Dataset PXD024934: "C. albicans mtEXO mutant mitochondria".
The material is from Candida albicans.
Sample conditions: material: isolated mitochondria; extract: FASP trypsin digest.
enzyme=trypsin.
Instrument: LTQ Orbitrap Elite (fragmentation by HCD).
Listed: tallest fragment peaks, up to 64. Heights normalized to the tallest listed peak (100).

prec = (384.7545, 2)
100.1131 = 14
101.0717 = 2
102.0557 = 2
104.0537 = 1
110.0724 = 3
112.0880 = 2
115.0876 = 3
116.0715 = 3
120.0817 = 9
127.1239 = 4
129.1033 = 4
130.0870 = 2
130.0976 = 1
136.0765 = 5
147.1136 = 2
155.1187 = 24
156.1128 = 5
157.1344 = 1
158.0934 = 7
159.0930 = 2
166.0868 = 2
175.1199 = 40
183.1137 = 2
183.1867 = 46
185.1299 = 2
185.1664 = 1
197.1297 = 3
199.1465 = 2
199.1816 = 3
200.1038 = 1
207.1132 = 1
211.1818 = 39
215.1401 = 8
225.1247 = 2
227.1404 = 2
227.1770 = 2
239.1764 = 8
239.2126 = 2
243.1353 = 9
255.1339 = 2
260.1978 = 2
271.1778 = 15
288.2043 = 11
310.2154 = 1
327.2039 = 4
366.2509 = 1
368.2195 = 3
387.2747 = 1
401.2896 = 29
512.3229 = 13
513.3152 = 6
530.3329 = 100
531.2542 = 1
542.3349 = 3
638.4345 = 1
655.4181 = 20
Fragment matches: 101.07 (Imm-Q), 129.10 (y1-H2O), 130.09 (y1-NH3), 147.11 (y1), 199.18 (a2), 227.14 (y2-NH3), 227.18 (b2), 542.33 (y5), 655.42 (y6)
Likeliest peptide: IIQLGPK
Assignment confidence: 80%
Observed mass: 767.494 Da